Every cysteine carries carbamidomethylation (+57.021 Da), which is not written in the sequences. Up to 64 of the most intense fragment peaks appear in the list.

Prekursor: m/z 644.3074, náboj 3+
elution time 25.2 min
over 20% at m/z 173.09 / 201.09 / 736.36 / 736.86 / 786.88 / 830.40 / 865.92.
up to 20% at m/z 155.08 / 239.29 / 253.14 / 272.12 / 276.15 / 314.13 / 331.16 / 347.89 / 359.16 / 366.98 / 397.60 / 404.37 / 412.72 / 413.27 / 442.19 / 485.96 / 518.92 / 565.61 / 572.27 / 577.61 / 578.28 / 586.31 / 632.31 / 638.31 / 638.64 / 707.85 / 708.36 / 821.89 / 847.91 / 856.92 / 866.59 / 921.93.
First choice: AEASTGQDAPRQ(+0.98)AQARSW - possible; alternatively AEASTGQDAPRQAQ(+0.98)ARSW - possible
These differ only in where the modification sits.
Protein's organism: Homo sapiens
Ions assigned under the best match:
173.09 a2
201.09 b2
272.12 b3
359.16 b4
442.19 b5-H2O
577.61 y16 3+
586.31 y10 2+
638.31 prec-H2O 3+
638.64 prec-NH3 3+
707.85 y12 2+
736.36 y13 2+
736.86 y13 2+ iso1
786.88 y14 2+
821.89 y15-NH3 2+
830.40 y15 2+
856.92 y16-H2O 2+
865.92 y16 2+
921.93 y17-NH3 2+

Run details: Source species: Homo sapiens. Fragmentation | HCD.